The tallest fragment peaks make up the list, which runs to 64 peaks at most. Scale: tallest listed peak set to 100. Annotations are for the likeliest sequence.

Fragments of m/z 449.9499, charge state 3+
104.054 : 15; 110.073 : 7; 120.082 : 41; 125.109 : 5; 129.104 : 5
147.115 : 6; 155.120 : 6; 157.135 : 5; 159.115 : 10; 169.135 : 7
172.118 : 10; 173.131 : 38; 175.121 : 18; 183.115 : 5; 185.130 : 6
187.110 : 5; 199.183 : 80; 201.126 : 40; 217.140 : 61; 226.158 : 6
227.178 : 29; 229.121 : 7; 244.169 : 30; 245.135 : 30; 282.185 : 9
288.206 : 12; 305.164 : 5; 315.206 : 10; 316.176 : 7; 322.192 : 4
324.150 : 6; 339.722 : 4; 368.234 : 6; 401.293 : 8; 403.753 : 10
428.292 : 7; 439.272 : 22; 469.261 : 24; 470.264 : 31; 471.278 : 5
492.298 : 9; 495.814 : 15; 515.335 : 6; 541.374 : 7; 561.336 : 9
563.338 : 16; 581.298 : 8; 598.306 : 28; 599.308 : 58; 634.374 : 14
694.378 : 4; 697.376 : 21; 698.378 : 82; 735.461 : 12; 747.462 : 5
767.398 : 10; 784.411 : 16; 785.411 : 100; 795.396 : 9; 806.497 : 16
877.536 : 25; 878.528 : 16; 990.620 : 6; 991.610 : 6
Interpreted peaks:
mz,ion
147.115,y1 +K
244.169,y2 +P
315.206,y3 +A
428.292,y4 +L
541.374,y5 +I
339.722,y6^2 +H
735.461,y7 +G
368.234,y7^2
806.497,y8 +A
403.753,y8^2
877.536,y9 +A
439.272,y9^2
990.620,y10 +L
495.814,y10^2
561.336,y11^2 +M
227.178,b2 +LL
129.104,y1-18
226.158,y2-18
199.183,a2
282.185,internal-LAP
316.176,internal-MLA
104.054,M immonium
110.073,H immonium
Candidates, best first:
1) LLMLAAGHILAPK: very strong
Mods: none; Error: +12.6 ppm; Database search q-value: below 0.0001; Neutral mass: 1346.828 Da
Another precursor seems to contribute: LSVEFFR (2+, m/z 449.25): y1 175.121, b2 201.126, y2 322.192, y3 469.261, y4 598.306, y5 697.376, y6 784.411

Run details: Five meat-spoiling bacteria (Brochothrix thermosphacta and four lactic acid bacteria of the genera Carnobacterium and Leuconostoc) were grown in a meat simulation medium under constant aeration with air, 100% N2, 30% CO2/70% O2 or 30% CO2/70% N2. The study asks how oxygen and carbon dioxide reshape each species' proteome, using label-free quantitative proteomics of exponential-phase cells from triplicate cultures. The sample: material: bacterial cells; medium: meat simulation medium; time: exponential growth phase. Protein digestion was performed with trypsin. Instrument used: Q Exactive HF-X. Fragmentation used: HCD.